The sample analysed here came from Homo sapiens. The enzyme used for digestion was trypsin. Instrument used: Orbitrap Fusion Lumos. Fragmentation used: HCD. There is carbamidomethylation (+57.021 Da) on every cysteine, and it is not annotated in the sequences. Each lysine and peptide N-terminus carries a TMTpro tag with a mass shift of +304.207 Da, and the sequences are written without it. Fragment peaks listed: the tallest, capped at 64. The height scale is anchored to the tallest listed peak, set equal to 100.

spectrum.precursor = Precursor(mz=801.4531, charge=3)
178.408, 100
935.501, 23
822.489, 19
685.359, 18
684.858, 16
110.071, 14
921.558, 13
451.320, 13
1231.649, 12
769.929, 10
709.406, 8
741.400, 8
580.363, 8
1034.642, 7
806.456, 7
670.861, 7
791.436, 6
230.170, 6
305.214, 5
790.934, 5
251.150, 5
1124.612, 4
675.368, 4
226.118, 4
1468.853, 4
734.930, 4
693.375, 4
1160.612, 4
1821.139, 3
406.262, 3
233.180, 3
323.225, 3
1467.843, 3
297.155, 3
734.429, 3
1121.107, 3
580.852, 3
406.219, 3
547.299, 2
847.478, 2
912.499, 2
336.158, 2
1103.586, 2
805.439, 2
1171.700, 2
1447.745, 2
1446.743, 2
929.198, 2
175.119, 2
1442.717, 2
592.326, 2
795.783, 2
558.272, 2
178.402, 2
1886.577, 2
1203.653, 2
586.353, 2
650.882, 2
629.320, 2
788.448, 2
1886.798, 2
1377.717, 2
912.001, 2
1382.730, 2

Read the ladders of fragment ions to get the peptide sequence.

Charge 3+ and m/z 801.4531 put the neutral mass of the precursor at 2401.337 Da.

y series, read from the C-terminus, beginning at water plus a proton (19.018):
y1 451.320: +432.302 = K(+304.21)
y2 580.363: +129.043 = E
y3 709.406: +129.043 = E
y4 822.489: +113.083 = L/I
y5 921.558: +99.069 = V
y6 1034.642: +113.084 = L/I
y7 1171.700: +137.058 = H
y? 1467.843: +296.143 = a gap that this step does not resolve
From the final y ion to the whole peptide (MH+): 934.50 = a gap that this step does not resolve

b ions read from the N-terminal end; the starting point is a proton (1.007):
b1 406.262: +405.255 = T with the terminal +304.21
b? 592.326: +186.064 = a gap consistent with W, or A + D, or E + G
b? 693.375: +101.049 = T
b? 806.456: +113.081 = L/I
b? 935.501: +129.045 = E
b? 1103.586: +168.085 = a gap consistent with A + P
b? 1160.612: +57.026 = G
b? 1231.649: +71.037 = A

Result: T{186.064}TLE{168.085}GAHLVLEEK, incomplete where a mass is shown. I and L are not distinguished.

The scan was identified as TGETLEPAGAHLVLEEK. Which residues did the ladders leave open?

GE accounts for the 186.064 gap (calc. 186.064).
PA accounts for the 168.085 gap (calc. 168.090).
Calculated mass 2401.335 Da; observed 2401.337 Da.

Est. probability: 99%
Ion assignments:
110.071: imm(H)
226.118: int. PAG
251.150: int. HL
297.155: int. PAGA
305.214: whole tag
406.262: b1
451.320: y1
547.299: int. PAGAHL
580.363: y2
586.353: y7++
592.326: b3
675.368: b4-H2O
684.858: b11++
685.359: b11++ M+1
693.375: b4
709.406: y3
734.429: y11++
734.930: y11++ M+1
741.400: b12++
788.448: b5-H2O
790.934: b13++
791.436: b13++ M+1
795.783: precursor-NH3+++
806.456: b5
822.489: y4
847.478: b14++
912.001: b15++
912.499: b15++ M+1
921.558: y5
935.501: b6
1034.642: y6
1103.586: b8
1160.612: b9
1171.700: y7
1203.653: a10
1231.649: b10
1467.843: y11
1468.853: y11 M+1